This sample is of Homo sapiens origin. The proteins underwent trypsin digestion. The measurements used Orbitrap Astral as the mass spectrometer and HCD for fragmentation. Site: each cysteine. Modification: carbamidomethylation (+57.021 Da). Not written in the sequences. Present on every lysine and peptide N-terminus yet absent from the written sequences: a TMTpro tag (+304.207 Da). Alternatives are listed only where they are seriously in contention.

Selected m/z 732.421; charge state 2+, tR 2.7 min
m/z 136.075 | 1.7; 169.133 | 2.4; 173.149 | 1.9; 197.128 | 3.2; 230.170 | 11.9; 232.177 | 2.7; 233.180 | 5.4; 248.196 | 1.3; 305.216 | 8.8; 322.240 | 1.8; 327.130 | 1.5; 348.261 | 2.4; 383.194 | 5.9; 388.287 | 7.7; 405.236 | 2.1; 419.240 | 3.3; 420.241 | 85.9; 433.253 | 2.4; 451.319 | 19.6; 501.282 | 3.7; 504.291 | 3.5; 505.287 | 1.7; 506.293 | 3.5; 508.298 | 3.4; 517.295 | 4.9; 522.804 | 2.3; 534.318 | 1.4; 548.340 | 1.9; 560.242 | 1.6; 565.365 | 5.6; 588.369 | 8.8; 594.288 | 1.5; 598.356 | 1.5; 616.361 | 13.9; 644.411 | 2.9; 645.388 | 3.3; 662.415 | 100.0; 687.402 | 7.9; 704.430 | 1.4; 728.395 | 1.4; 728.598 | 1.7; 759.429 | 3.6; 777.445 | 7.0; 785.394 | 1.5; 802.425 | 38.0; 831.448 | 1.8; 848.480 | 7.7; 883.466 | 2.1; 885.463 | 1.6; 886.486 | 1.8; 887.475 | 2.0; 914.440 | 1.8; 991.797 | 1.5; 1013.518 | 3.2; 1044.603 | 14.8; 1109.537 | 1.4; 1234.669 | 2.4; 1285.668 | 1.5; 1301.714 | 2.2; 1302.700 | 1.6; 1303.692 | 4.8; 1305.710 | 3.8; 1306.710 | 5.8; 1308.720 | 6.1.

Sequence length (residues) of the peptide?
A total of 8 residues.

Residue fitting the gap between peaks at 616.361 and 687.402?
The difference is 71.041, which corresponds to alanine (A), residue mass 71.037.

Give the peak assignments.
451.319	y1
565.365	y2
662.415	y3
777.445	y4
848.480	y5
1044.603	y7
522.804	y7^2
420.241	b1
517.295	b2
616.361	b3
687.402	b4
802.425	b5
1013.518	b7
548.340	y2-NH3
645.388	y3-NH3
759.429	y4-H2O
831.448	y5-NH3
598.356	b3-H2O
588.369	a3
169.133	int. PV-CO
197.128	int. PV
327.130	int. DPN
383.194	int. PVAD
594.288	int. PVADPN
305.216	intact tag

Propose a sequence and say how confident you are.
DPVADPNK (confidence 99%)